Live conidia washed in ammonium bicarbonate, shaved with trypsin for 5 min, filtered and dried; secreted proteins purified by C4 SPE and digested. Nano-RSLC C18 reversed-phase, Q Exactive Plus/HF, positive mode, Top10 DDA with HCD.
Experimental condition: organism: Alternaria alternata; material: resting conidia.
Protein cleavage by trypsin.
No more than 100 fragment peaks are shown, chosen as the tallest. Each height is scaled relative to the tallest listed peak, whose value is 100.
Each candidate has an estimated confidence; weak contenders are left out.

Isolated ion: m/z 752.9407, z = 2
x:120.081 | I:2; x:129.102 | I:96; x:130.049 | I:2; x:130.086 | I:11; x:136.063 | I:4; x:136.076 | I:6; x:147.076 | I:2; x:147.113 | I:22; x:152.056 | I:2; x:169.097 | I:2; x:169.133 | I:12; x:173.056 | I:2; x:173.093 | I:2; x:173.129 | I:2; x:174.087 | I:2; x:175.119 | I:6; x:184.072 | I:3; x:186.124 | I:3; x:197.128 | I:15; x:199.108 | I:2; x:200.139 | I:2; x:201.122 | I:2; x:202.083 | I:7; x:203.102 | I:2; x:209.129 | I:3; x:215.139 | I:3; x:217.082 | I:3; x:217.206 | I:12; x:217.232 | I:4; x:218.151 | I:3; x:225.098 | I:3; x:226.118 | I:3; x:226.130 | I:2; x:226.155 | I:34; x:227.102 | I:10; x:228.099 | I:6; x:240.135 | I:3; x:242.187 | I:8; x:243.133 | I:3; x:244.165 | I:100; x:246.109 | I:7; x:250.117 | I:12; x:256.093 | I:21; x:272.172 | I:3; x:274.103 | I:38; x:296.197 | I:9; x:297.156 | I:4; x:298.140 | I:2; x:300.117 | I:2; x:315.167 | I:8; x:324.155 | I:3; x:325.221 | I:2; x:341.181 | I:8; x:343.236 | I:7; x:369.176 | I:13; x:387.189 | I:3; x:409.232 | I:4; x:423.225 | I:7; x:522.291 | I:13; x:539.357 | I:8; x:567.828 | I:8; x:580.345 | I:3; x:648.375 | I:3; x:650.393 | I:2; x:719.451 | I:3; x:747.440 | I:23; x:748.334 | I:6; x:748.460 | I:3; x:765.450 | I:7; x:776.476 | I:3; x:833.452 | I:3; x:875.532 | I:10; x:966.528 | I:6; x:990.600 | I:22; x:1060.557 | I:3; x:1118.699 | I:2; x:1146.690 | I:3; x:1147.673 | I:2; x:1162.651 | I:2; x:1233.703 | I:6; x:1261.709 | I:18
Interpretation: DGTIKPKPEPVVPK (prob. 99%)
Cleavages seen: 9 of 13
Protein: ATP citrate synthase (AA0117_g248, A0A177DSC4)
Position in protein: 357-370
Precursor neutral mass: 1503.867 Da
Matched peaks:
mz,ion
147.113,y1+
244.165,y2+
343.236,y3+
539.357,y5+
765.450,y7+
990.600,y9+
1118.699,y10+
173.056,b2+
274.103,b3+
387.189,b4+
966.528,b9+
1162.651,b11+
1261.709,b12+
129.102,y1-H2O+
130.086,y1-NH3+
226.155,y2-H2O+
650.393,y6-H2O+
747.440,y7-H2O+
875.532,y8-H2O+
256.093,b3-H2O+
369.176,b4-H2O+
246.109,a3+
169.133,int. PV-CO
197.128,int. PV
199.108,int. PE-CO
215.139,int. TI
227.102,int. PE
242.187,int. IK
296.197,int. PVV
324.155,int. PEP
423.225,int. PEPV
522.291,int. PEPVV
648.375,int. PKPEPV